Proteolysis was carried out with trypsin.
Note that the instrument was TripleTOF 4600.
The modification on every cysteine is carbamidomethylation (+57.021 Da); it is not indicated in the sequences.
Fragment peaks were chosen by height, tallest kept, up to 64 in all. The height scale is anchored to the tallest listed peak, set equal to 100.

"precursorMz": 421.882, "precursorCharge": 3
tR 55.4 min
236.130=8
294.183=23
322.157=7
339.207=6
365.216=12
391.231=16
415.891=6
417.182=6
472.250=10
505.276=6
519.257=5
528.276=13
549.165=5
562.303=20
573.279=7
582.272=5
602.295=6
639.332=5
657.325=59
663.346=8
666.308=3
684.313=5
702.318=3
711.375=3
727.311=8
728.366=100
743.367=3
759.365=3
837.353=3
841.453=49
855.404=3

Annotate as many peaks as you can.
y2 (294.18) | y3 (391.23) | y4 (505.28) | y5 (562.30) | y6 (663.35) | b6 (702.32) | b7 (759.37) | b3-H2O (339.21) | b6-H2O (684.31)

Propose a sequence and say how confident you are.
DKLDETGNPFK (0.99)

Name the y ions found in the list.
y2, y3, y4, y5 and y6.

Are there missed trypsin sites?
Cleavage was missed after K2, for a total of 1.

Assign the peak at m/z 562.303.
m/z 562.303 is labelled y5, which refers to the last 5 residues (GNPFK), charge 1+.